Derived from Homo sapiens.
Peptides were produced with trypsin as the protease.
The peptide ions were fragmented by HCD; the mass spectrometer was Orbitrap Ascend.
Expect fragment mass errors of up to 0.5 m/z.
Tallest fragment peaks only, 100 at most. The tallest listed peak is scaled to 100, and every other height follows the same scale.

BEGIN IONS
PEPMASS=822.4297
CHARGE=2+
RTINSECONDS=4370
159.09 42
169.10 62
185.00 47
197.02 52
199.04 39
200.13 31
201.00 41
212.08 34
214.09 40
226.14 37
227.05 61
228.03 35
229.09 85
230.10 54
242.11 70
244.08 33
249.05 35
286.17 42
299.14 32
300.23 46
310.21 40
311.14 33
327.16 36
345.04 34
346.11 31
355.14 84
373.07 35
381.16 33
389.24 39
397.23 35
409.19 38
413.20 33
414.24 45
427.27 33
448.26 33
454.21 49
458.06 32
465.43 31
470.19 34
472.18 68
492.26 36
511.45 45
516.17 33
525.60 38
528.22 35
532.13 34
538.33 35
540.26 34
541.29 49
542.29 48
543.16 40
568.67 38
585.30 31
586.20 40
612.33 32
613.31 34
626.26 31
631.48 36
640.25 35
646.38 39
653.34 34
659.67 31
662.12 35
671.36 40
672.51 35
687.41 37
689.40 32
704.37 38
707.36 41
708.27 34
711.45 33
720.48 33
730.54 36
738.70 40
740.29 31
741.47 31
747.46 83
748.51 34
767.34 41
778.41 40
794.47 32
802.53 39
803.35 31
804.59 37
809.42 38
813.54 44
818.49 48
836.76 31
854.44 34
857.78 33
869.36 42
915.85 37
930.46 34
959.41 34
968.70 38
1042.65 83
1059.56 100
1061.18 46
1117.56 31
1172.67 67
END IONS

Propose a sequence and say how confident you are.
- EDQVIQLMNAIFSK[Label:13C(6)15N(2)], probability 99%

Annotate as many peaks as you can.
  227.05 b2-18
  242.11 y2
  345.04 a3
  355.14 b3-18
  373.07 b3
  389.24 y3
  454.21 b4-18
  472.18 b4
  585.30 b5
  687.41 y6
  813.54 prec-18^2+
  818.49 y7
  1059.56 y9
  1172.67 y10

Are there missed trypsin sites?
None.